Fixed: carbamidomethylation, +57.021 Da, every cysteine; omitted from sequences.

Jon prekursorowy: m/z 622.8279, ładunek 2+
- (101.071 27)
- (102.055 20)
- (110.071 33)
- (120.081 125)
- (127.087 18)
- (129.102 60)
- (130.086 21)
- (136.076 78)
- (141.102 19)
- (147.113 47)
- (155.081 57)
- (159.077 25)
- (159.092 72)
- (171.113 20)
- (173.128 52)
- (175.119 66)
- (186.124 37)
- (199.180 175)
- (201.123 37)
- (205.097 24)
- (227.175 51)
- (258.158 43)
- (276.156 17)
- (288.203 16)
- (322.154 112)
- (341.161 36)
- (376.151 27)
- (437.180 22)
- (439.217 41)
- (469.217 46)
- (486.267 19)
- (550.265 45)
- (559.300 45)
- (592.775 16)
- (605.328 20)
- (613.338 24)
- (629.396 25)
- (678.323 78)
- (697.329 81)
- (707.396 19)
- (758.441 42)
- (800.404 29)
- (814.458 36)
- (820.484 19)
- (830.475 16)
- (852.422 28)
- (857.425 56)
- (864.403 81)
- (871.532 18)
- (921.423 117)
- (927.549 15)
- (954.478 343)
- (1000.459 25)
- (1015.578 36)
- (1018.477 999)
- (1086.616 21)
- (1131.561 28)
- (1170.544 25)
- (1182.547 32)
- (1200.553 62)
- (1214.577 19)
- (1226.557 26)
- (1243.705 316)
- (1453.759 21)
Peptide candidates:
1. LLPGWQIDM[+15.9949]R, probability 99%
Monoisotopic mass: 1243.6383 Da
Precursor mass error: +2.3 ppm
Bond coverage: 9 of 9
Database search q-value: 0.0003
Measured neutral mass: 1243.641 Da
Order taken from the database: none
Peak identities: 175.119 (y1), 322.154 (y2), 437.180 (y3), 550.265 (y4), 678.323 (y5), 864.403 (y6), 921.423 (y7), 1018.477 (y8), 1131.561 (y9), 227.175 (b2), 258.158 (y2-CH4SO), 486.267 (y4-CH4SO), 800.404 (y6-CH4SO), 857.425 (y7-CH4SO), 954.478 (y8-CH4SO), 1000.459 (y8-H2O), 199.180 (a2), 127.087 (internal PG-CO), 155.081 (internal PG), 341.161 (internal PGW), 376.151 (internal IDM[+15.9949]), 469.217 (internal PGWQ), 697.329 (internal PGWQID), 101.071 (immonium Q), 159.092 (immonium W)

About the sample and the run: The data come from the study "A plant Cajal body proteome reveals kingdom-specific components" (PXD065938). Organism(s): Nicotiana benthamiana. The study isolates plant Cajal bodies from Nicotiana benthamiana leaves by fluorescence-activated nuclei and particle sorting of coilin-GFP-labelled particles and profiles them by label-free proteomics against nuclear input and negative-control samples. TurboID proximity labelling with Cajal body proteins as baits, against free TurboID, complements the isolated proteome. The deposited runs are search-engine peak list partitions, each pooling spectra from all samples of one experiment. Conditions of this sample: material: leaf nuclear fractions and isolated Cajal bodies; extract: fluorescence-activated sorted nuclei and particles, crosslink reversed; method: label-free, Orbitrap Exploris 480, top20 HCD; pooled peak list. The peptides result from digestion with trypsin. Processing: isotope clusters collapsed and converted to charge 1; other peaks left as measured.